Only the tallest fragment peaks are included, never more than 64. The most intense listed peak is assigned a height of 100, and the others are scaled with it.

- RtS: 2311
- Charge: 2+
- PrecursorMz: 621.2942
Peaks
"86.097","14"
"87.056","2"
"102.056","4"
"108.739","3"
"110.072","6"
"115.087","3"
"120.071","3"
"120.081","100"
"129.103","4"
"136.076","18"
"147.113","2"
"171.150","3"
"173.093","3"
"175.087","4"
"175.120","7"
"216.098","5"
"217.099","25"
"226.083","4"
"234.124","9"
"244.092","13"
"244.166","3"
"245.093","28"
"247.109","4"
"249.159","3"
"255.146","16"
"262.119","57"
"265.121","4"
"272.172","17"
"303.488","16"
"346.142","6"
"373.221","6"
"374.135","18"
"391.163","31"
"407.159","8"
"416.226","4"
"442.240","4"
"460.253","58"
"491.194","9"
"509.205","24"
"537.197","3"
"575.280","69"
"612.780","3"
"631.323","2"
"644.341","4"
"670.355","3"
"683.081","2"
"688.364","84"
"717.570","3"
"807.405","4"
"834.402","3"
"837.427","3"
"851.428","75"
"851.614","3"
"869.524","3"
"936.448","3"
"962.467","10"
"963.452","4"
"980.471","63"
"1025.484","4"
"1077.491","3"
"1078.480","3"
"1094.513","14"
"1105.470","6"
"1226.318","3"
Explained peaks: y1 (175.120) | y2 (272.172) | y3 (373.221) | y4 (460.253) | y5 (575.280) | y6 (688.364) | y7 (851.428) | y8 (980.471) | y9 (1094.513) | b2 (262.119) | b3 (391.163) | y2-NH3 (255.146) | y4-H2O (442.240) | y6-H2O (670.355) | y7-NH3 (834.402) | y8-H2O (962.467) | y8-NH3 (963.452) | y9-NH3 (1077.491) | b2-NH3 (245.093) | b3-NH3 (374.135) | b4-NH3 (537.197) | a2 (234.124) | precursor-NH3(2+) (612.780) | internal NE-CO (216.098) | internal NE-H2O (226.083) | internal NE (244.092) | internal NEY (407.159) | imm. L/I (86.097) | imm. N (87.056) | imm. E (102.056) | imm. F (120.081) | imm. Y (136.076)
Matches: {"FNEYLDSTPR": 0.99}
Modified residues: none
Precursor mass error: +1.2 ppm
Share of listed intensity explained: 81%
Bonds covered: 9 of 9
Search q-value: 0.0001
Precursor neutral mass: 1240.574 Da
Order taken from the database: none

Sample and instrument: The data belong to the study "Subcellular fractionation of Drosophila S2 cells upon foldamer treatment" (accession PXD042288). The origin of the sample is Drosophila melanogaster. Sample details: material: cultured cells; medium: Schneider's Drosophila medium; time: 48 h. The digest was prepared with trypsin. MS/MS on Q Exactive HF, fragmentation by HCD.